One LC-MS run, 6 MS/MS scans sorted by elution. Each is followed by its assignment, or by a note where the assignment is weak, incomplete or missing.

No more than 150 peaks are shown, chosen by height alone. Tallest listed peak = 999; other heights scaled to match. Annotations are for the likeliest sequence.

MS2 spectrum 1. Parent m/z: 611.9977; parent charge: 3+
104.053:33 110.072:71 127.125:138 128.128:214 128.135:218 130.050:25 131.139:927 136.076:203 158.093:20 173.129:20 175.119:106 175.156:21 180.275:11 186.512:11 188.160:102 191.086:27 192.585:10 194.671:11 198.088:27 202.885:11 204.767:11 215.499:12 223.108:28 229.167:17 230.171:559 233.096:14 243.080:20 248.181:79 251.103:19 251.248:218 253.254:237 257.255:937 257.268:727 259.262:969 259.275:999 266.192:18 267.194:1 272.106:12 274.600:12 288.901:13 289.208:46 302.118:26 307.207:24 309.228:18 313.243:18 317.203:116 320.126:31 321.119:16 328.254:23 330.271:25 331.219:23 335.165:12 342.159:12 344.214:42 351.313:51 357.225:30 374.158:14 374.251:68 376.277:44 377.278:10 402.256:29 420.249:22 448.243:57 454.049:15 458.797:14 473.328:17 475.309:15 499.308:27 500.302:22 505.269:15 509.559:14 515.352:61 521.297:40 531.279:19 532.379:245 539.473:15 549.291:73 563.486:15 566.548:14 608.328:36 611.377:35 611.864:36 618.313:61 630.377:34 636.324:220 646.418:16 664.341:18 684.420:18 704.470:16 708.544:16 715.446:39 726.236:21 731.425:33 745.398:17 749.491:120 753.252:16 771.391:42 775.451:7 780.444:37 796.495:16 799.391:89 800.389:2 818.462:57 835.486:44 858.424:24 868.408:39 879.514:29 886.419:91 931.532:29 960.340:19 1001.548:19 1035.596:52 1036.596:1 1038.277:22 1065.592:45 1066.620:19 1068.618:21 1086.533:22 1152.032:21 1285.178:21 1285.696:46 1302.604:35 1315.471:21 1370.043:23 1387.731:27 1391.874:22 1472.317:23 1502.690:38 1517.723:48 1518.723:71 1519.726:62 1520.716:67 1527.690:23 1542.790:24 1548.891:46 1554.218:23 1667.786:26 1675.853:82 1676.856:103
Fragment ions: 175.119 [y1] | 532.379 [y2] | 835.486 [y5] | 1035.596 [y7] | 1285.696 [y9] | 317.203 [b1] | 448.243 [b2] | 549.291 [b3] | 636.324 [b4] | 799.391 [b5] | 886.419 [b6] | 1086.533 [b8] | 1302.604 [b10] | 158.093 [y1-NH3] | 515.352 [y2-NH3] | 630.377 [y3-NH3] | 731.425 [y4-NH3] | 818.462 [y5-NH3] | 531.279 [b3-H2O] | 618.313 [b4-H2O] | 868.408 [b6-H2O] | 289.208 [a1] | 420.249 [a2] | 521.297 [a3] | 608.328 [a4] | 771.391 [a5] | 858.424 [a6] | 302.118 [internal MTS-H2O] | 320.126 [internal MTS] | 104.053 [imm M] | 136.076 [imm Y] | 230.171 [tag ion] | 127.125 [tag reporter] | 128.128 [tag reporter] | 128.135 [tag reporter] | 131.139 [tag reporter] | 800.389 [b5 M+1] | 1036.596 [y7 M+1]
Possible identities:
  (+229.16)-SMTSYSLSTDK(+229.16)R (near certain, 99%)
Chemical formula: C72[13C]8H134N18[15N]2O26S
Monoisotopic mass: 1832.9708 Da
Precursor error: +0.3 ppm
Share of listed intensity explained: 38%
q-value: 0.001

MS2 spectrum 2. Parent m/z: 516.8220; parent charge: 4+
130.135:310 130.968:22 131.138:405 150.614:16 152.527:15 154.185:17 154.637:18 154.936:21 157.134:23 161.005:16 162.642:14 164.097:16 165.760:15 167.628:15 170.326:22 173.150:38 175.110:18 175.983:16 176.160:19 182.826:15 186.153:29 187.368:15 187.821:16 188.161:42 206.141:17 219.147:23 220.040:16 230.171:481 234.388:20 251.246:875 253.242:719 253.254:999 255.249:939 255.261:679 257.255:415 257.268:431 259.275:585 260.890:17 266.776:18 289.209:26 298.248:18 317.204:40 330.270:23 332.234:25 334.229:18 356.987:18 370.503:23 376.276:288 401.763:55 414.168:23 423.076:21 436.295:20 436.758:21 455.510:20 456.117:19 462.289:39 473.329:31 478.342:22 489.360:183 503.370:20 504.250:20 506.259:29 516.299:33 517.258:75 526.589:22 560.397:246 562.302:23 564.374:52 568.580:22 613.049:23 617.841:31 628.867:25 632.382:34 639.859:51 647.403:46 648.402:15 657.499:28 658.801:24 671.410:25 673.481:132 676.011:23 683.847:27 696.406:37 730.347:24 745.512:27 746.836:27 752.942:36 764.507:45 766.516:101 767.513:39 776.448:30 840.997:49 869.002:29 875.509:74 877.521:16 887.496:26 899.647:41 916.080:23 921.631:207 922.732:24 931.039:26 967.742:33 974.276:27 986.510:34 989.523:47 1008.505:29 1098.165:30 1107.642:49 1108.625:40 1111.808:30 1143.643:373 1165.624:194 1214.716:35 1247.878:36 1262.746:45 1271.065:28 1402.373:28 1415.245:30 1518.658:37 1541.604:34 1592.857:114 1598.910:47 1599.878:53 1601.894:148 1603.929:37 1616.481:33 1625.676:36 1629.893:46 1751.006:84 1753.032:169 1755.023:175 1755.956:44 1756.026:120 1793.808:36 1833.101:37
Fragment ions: 376.276 [y1] | 489.360 [y2] | 560.397 [y3] | 673.481 [y4] | 899.647 [y6] | 1262.746 [y9] | 317.204 [b1] | 401.763 [b3++] | 1165.624 [b6] | 639.859 [b7++] | 696.406 [b8++] | 752.942 [b9++] | 289.209 [a1] | 230.171 [tag ion] | 130.135 [tag reporter] | 131.138 [tag reporter]
Possible identities:
  (+229.16)-SQK(+229.16)PEDLILALK(+229.16) with a sodium ion in place of a proton (+21.982 Da); the site is not settled (toss-up, 40%)

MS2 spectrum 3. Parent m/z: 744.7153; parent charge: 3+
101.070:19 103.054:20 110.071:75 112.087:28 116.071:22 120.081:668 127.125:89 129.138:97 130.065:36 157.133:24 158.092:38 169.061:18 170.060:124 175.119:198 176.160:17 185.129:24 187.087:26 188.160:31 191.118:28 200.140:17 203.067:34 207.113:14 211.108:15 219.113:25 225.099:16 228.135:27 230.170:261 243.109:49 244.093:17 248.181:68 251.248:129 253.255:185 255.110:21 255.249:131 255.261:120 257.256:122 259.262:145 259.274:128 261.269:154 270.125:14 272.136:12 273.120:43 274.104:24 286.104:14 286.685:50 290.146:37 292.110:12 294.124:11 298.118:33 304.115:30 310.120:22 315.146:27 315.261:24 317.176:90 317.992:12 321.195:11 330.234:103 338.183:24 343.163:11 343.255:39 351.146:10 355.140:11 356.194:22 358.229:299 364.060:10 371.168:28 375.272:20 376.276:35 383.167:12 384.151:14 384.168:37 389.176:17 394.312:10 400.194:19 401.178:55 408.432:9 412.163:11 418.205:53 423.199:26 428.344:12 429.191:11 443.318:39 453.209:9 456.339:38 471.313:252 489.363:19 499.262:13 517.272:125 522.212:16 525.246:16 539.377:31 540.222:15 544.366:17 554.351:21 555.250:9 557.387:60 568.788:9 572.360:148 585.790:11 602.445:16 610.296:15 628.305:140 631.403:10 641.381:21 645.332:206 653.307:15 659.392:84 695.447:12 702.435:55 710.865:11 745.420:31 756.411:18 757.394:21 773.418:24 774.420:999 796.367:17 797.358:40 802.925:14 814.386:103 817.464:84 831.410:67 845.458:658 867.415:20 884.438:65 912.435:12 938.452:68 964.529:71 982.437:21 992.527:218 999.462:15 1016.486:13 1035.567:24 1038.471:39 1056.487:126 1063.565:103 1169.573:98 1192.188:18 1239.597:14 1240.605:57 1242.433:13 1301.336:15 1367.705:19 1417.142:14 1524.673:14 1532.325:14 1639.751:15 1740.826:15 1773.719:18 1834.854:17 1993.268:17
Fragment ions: -
Possible identities: unidentified

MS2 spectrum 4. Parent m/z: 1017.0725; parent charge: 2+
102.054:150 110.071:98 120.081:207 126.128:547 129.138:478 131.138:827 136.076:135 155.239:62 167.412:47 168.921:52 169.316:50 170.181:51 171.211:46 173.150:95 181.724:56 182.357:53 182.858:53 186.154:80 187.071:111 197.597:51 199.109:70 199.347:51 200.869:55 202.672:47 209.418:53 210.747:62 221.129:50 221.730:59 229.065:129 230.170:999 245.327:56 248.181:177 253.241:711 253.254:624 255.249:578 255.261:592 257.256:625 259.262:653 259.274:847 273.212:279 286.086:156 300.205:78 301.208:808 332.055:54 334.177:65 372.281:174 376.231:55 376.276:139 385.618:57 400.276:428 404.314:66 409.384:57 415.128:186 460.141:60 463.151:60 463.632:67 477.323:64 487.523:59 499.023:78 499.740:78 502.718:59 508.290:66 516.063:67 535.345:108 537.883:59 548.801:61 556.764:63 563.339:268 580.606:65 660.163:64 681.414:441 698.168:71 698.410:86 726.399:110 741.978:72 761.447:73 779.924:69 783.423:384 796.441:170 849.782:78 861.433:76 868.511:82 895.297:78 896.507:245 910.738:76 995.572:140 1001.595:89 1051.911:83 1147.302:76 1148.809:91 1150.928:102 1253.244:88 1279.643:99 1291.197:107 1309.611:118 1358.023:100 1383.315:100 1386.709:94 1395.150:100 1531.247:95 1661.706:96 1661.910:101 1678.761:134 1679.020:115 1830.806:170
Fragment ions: 376.276 [y1] | 477.323 [y2] | 681.414 [y4] | 796.441 [y5] | 301.208 [b1] | 400.276 [b2] | 563.339 [b3] | 726.399 [b4] | 783.423 [b5] | 896.507 [b6] | 995.572 [b7] | 273.212 [a1] | 372.281 [a2] | 535.345 [a3] | 698.410 [a4] | 868.511 [a6] | 334.177 [internal YGL] | 102.054 [imm E] | 120.081 [imm F] | 136.076 [imm Y] | 230.170 [tag ion] | 126.128 [tag reporter] | 129.138 [tag reporter] | 131.138 [tag reporter]
Possible identities:
  (+229.16)-AVYYGLVLEN(+0.98)GFTK(+229.16) (very likely, 90%)
Chemical formula: C91[13C]8H151N17[15N]2O26
Monoisotopic mass: 2032.1287 Da
Precursor error: +0.9 ppm
Share of listed intensity explained: 41%

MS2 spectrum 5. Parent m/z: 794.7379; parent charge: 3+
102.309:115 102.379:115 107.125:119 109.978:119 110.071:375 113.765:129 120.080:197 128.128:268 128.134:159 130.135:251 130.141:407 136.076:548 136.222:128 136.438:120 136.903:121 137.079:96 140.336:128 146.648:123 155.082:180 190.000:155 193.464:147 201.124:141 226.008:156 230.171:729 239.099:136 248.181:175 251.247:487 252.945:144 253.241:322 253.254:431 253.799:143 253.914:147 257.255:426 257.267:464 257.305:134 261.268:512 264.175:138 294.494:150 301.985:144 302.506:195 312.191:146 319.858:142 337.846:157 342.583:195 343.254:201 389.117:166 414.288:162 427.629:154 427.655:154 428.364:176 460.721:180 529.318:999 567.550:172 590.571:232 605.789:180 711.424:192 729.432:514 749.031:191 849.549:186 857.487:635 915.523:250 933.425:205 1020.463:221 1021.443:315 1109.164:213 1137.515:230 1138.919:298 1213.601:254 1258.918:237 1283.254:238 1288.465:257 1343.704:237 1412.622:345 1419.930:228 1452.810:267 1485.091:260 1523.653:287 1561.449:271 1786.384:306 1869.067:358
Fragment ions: 933.425 [y8] | 1020.463 [y9] | 1412.622 [y12] | 343.254 [b1] | 414.288 [b2] | 529.318 [b3] | 729.432 [b5] | 857.487 [b6] | 711.424 [b5-H2O] | 136.076 [imm Y] | 230.171 [tag ion] | 128.128 [tag reporter] | 128.134 [tag reporter] | 130.135 [tag reporter] | 130.141 [tag reporter]
Possible identities:
  (+229.16)-IADISQIYTQSAEMRPLGC(+57.02) (likely, 75%)

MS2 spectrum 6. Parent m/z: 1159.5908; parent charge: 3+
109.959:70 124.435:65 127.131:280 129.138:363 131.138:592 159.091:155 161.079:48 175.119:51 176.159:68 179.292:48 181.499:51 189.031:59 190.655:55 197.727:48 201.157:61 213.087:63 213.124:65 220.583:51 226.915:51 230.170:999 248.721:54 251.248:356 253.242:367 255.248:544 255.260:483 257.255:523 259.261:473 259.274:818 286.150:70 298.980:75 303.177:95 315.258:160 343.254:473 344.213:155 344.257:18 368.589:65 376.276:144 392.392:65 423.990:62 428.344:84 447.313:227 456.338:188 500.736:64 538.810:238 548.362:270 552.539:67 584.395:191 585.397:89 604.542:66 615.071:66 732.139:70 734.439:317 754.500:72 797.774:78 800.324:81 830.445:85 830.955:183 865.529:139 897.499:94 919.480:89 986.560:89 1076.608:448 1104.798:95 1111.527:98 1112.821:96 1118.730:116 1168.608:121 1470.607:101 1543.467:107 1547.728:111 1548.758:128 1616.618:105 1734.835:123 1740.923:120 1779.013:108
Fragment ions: 376.276 [y1] | 447.313 [y2] | 548.362 [y3] | 734.439 [y4] | 897.499 [y5] | 1168.608 [y8] | 344.213 [b1] | 1076.608 [b5] | 538.810 [b5++] | 830.955 [b10++] | 159.091 [imm W] | 230.170 [tag ion] | 127.131 [tag reporter] | 129.138 [tag reporter] | 131.138 [tag reporter]
Possible identities:
  (+229.16)-NYK(+229.16)PDIVWADMVDDMGPSSYWTAK(+229.16) (very likely, 90%)
Chemical formula: C150[13C]12H241N32[15N]3O45S2
Monoisotopic mass: 3475.7401 Da
Precursor error: +3.0 ppm
Share of listed intensity explained: 35%
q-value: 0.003

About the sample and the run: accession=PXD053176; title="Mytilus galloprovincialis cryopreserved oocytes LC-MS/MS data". The material is from Mytilus galloprovincialis. Sample details: material: oocytes; multiplexed conditions: seawater control, DMSO 1.5 M, ethylene glycol 1.5 M, each cryoprotectant with flash freezing or monitored slow freezing; fraction: 6. The digestion used trypsin. The instrument used was LTQ Orbitrap Elite.